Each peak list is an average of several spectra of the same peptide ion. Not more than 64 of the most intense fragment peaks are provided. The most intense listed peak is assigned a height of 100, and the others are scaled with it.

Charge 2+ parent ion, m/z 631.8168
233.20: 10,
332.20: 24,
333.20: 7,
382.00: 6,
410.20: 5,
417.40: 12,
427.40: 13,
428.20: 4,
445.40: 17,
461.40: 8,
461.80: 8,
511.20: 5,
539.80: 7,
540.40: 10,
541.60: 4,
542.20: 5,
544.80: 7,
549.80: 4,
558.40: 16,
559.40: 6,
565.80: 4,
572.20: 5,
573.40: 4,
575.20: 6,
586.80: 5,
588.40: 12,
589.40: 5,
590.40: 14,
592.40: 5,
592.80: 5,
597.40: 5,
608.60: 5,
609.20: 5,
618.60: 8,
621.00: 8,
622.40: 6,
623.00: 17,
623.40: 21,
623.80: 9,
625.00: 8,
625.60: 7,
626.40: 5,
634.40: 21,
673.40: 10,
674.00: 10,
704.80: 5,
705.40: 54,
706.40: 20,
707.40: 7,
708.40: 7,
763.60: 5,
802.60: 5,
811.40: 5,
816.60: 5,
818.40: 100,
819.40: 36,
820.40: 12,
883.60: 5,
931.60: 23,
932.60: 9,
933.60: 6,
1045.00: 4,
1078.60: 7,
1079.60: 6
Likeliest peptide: SPFILDENEAK
Confidence: high, 99%
Formula: C56H87N13O20
Share of listed intensity explained: 61%
Bond coverage: 7 of 10
Order not fixed by the main ion series: N8-K11
Peak annotations: b3 (332.20); a4 (417.40); b4-H2O (427.40); b4-H2O 13C (428.20); b4 (445.40); y4 (461.40); y9++ (539.80); b5-H2O (540.40); b5-H2O 13C (541.60); b5 (558.40); b5 13C (559.40); y10++ (588.40); y5 (590.40); precursor-H2O++ (623.00); b6 (673.40); y6 (705.40); y6 13C (706.40); b7 (802.60); y7 (818.40); y7 13C (819.40); y8 (931.60); y8 13C (932.60); y9 (1078.60)

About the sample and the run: The sample was prepared from Danio rerio. Note that fragmentation was by CID. Fragments were measured at unit resolution, so match them within 0.5 m/z.